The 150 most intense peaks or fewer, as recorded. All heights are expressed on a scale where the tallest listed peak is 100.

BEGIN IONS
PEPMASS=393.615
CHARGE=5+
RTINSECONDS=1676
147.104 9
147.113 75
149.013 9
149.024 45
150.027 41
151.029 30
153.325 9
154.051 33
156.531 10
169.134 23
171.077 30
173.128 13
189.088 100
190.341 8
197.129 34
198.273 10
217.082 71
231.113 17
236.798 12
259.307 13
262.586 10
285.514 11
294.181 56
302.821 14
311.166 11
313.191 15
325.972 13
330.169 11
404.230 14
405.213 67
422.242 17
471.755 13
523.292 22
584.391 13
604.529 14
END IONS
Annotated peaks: 147.113 (y1 +K); 294.181 (y2 +F); 422.242 (y3 +Q); 523.292 (y4 +T); 217.082 (b2 +SE); 330.169 (b3 +L); 404.230 (y3-H2O); 405.213 (y3-NH3); 189.088 (a2)
Assignment: SELSDKKRPETVATQFK (90%)
Modified residues: none
Molecular formula: C85H142N24O29
Cleavages seen: 6 of 16
Protein: Unconventional myosin-Ic (MYO1C, O00159)
Residues: 589-605
Protein's organism: Homo sapiens
Stretches of unproven order: S1-E2, S4-A13

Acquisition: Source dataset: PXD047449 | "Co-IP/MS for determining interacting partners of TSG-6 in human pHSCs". The biological source of the sample is Homo sapiens. Sample conditions: material: primary hepatic stellate cells; treatment: recombinant His-tagged TSG-6; time: 2 h; extract: anti-His tag co-immunoprecipitation. Proteolysis was carried out with trypsin. Instrument used: Orbitrap Fusion. Fragmentation used: HCD.